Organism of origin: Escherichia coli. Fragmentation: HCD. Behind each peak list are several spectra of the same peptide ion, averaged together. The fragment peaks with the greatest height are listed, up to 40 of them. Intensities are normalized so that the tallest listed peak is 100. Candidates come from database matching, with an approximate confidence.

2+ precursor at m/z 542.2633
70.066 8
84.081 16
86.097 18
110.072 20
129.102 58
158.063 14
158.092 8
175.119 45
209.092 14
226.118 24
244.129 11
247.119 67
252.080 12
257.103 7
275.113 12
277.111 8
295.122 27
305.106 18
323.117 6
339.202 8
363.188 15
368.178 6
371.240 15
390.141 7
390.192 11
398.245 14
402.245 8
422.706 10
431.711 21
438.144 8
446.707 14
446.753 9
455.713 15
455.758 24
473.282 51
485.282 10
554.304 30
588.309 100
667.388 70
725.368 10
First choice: KDIS(+79.97)SANLR (65%) or KDISS(+79.97)ANLR (35%)
Peaks accounted for (top candidate): Imm-K-17 = 84.08, Imm-L/I = 86.10, y1-17 = 158.09, y1 = 175.12, b2-18 = 226.12, b2 = 244.13, b3-18 = 339.20, b7-17(2+) = 390.14, y3 = 402.25, b8-17(2+) = 446.71, y4 = 473.28